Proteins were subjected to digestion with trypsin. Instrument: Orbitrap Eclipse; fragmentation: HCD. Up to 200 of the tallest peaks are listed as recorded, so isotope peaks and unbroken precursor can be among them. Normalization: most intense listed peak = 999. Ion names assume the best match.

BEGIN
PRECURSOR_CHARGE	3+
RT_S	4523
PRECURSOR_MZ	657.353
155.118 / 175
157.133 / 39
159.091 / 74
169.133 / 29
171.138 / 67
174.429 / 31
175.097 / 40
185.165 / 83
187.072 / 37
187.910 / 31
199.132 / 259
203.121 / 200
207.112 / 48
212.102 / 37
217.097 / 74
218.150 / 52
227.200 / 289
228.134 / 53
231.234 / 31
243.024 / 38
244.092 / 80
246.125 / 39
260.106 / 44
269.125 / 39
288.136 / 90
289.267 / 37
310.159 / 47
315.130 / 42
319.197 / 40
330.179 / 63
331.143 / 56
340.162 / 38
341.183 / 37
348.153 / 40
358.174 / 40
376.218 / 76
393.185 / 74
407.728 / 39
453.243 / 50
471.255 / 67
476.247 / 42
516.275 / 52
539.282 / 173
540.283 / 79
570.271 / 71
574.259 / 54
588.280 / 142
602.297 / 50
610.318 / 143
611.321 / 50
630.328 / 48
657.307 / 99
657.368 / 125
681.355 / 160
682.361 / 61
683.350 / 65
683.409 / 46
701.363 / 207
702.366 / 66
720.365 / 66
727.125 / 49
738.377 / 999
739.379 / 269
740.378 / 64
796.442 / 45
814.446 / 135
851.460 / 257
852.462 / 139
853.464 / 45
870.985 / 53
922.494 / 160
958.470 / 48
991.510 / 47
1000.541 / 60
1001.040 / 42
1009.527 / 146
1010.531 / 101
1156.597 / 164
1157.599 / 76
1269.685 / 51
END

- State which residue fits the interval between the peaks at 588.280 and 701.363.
  They sit 113.083 apart, and that matches leucine or isoleucine (L/I) (residue mass 113.084).

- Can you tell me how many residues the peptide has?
  The peptide has 21 residues.

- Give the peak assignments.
  y2 +AK: 218.150
y3 +T: 319.197
y4 +G: 376.218
y5 +Y: 539.282
y6 +A: 610.318
y7 +A: 681.355
y7 2+: 341.183
y8 +G: 738.377
y9 +L: 851.460
y10 +A: 922.494
y11 +S: 1009.527
y12 +F: 1156.597
y13 +I: 1269.685
b3 +VMG: 288.136
b7: 588.280
b8 +I: 701.363
b9 +I: 814.446
y8-H2O: 720.365
y10-NH3 2+: 453.243
y11-H2O: 991.510
b7-H2O: 570.271
b8-H2O: 683.350
b9-H2O: 796.442
a2: 203.121
internal MGA: 260.106
internal MGAA: 331.143
y5 iso1: 540.283
y6 iso1: 611.321
y7 iso1: 682.361
b8 iso1: 702.366
y8 iso1: 739.379
y8 iso2: 740.378
y9 iso1: 852.462
y9 iso2: 853.464
y11 iso1: 1010.531
y12 iso1: 1157.599

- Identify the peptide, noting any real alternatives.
  VMGAASAIIFSALGAAYGTAK
Reliability: very strong

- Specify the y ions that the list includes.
  y2, y3, y4, y5, y6, y7, y8, y9, y10, y11, y12 and y13.

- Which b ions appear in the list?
  b3, b7, b8 and b9.

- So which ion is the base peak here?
  Identity of m/z 738.377: y8 - the last 8 residues (GAAYGTAK), charge 1+.